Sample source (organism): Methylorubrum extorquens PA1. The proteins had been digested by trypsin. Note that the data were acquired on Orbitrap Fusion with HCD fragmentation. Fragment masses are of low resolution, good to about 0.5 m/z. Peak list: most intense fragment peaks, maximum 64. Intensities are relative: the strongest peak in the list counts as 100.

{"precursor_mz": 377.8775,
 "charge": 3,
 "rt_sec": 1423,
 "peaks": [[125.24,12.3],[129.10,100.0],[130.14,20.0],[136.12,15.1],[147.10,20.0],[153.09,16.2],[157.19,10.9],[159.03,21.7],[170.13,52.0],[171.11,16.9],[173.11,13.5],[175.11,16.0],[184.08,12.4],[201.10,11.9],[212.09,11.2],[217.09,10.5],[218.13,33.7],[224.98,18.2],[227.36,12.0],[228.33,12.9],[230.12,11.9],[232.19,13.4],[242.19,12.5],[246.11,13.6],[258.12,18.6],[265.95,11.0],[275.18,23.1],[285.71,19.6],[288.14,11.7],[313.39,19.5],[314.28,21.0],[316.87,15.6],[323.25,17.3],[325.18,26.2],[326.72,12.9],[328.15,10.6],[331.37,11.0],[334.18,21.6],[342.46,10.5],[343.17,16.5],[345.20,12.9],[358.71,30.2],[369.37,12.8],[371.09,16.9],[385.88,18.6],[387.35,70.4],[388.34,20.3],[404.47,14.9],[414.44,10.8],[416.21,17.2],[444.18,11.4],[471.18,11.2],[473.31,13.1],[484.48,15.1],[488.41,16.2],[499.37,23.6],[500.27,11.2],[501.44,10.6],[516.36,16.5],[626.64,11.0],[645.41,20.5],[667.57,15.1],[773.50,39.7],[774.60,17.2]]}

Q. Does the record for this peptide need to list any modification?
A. No, none to report.

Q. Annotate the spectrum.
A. 129.10: y1-18, 387.35: y7^2, 773.50: y7, 218.13: a2, 358.71: y6^2, 499.37: y4-17, 275.18: y2, 645.41: y5, 388.34: y3, 147.10: y1, 323.25: y5^2, 774.60: y7 iso1, 416.21: b4, 516.36: y4, 246.11: b2

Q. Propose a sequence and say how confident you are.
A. NMIGAEQLKK, probability 99%

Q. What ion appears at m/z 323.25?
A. Peak m/z 323.25 -> y5^2: the last 5 residues (EQLKK), charge 2+.

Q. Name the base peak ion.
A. m/z 129.10: y1-18, the last residue (K), charge 1+ after loss of water.

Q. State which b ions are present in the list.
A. b2 and b4.

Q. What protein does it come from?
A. D-2-hydroxyacid dehydrogenase (KEC54_10190, A0AAX3WJW5), residues 209 to 218 (shared; other genes: 1).